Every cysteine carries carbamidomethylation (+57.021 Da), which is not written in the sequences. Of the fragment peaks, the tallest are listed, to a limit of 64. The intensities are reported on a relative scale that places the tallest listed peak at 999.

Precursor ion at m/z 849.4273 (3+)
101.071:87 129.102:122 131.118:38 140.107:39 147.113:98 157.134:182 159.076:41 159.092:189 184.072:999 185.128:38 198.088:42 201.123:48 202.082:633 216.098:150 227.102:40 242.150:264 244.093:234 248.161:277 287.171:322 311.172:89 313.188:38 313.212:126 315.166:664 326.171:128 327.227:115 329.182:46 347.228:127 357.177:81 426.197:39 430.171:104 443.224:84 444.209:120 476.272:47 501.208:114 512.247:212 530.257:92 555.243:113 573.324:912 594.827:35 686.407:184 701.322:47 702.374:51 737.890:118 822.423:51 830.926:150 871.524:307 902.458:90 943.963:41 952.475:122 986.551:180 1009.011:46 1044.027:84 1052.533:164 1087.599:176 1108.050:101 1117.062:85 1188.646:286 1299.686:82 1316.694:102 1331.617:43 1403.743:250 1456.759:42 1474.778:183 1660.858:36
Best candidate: (+43.01)-SALQSINEWASQTTDGKLPEVTK - 0.90
Mods: carbamylation on the N-terminus
Chemical formula: C109H176N30O40
Monoisotopic mass: 2545.2660 Da
Precursor mass error: -2.3 ppm
Protein: Serpin H1 (Serpinh1, P19324)
Residues: 167-189
Organism: Mus musculus
Observed mass: 2545.260 Da
Order taken from the database: S1-A2, N7-E8, G16-K17
Matched peaks:
147.113,y1
248.161,y2
347.228,y3
476.272,y4
573.324,y5
686.407,y6
871.524,y8
986.551,y9
1087.599,y10
1188.646,y11
594.827,y11++
1316.694,y12
1403.743,y13
702.374,y13++
1474.778,y14
737.890,y14++
1660.858,y15
830.926,y15++
952.475,y17++
1009.011,y18++
1052.533,y19++
202.082,b2
315.166,b3
443.224,b4
530.257,b5
129.102,y1-H2O
1299.686,y12-NH3
1456.759,y14-H2O
822.423,y15-NH3++
943.963,y17-NH3++
1044.027,y19-NH3++
1108.050,y20-NH3++
184.072,b2-H2O
426.197,b4-NH3
512.247,b5-H2O
157.134,internal AL-CO
159.076,internal AS
185.128,internal AL
198.088,internal QS-H2O
201.123,internal SI
216.098,internal QS
227.102,internal PE
242.150,internal LQ
244.093,internal NE
311.172,internal LQS-H2O
313.188,internal ALQ
326.171,internal PEV
329.182,internal LQS
357.177,internal INE
430.171,internal NEW
444.209,internal SINE
501.208,internal NEWA
101.071,immonium Q
159.092,immonium W

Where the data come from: Species of origin: Mus musculus. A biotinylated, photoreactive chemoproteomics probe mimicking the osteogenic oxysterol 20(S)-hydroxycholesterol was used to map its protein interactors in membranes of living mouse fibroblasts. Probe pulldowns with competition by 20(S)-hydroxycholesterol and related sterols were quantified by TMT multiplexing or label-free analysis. Conditions of this sample: strain: NIH3T3; material: cell lysate; extract: biotinylated 20(S)-hydroxycholesterol probe pulldown. The proteins underwent trypsin digestion. Dissociation method: HCD.